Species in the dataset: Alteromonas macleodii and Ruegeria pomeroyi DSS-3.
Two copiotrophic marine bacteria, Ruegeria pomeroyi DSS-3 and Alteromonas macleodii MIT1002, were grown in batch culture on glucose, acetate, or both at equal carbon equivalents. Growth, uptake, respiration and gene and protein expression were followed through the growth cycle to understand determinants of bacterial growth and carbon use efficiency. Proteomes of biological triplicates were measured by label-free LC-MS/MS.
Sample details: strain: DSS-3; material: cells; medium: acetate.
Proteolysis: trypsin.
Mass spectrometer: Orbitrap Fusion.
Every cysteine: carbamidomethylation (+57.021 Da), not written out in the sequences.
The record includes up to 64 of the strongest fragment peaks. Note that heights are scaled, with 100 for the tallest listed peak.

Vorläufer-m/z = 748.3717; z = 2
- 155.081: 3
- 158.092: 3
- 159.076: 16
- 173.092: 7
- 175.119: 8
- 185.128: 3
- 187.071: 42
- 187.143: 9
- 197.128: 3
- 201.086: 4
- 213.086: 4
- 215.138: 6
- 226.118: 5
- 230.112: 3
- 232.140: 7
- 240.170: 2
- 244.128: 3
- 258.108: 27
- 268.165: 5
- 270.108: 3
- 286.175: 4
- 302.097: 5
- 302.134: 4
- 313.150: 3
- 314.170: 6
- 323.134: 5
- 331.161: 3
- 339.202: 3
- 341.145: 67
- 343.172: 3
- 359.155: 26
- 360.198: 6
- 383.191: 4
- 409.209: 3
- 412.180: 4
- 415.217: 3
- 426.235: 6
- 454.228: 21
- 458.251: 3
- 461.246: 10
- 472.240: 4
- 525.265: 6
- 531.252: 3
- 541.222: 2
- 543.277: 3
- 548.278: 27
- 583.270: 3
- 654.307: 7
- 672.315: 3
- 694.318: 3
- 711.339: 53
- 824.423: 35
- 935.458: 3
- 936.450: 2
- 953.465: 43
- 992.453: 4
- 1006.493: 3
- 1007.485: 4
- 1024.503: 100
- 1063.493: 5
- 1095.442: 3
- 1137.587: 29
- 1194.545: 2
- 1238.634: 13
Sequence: DAATIAEIYSTQGR
Certainty: 99%
PTMs: none | Formula: C63H102N18O24 | Mass error: -1.7 ppm | Cleavages seen: 12 of 13 | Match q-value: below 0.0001 | Source protein: Outer membrane protein assembly factor BamA (bamA, Q5LSU6) | Position in protein: 154-167 | Taxon: Ruegeria pomeroyi | Stretches of unproven order: D1-A2
Fragment ions: AT-H2O internal = 155.081, y1-NH3 = 158.092, a2 = 159.076, AT internal = 173.092, y1 = 175.119, IA internal = 185.128, b2 = 187.071, TI-CO internal = 187.143, TI-H2O internal = 197.128, AE internal = 201.086, TI internal = 215.138, AAT-H2O internal = 226.118, a3 = 230.112, y2 = 232.140, AAT internal = 244.128, b3 = 258.108, ATI-H2O internal = 268.165, ATI internal = 286.175, IAE internal = 314.170, a4 = 331.161, b4-H2O = 341.145, y3-NH3 = 343.172, b4 = 359.155, y3 = 360.198, TIAE internal = 415.217, b5-H2O = 454.228, y4 = 461.246, b5 = 472.240, b6-H2O = 525.265, y5-NH3 = 531.252, b6 = 543.277, y5 = 548.278, b7-H2O = 654.307, b7 = 672.315, y6-NH3 = 694.318, y6 = 711.339, y7 = 824.423, y8-H2O = 935.458, y8 = 953.465, y9-H2O = 1006.493, y9-NH3 = 1007.485, y9 = 1024.503, y10 = 1137.587, y11 = 1238.634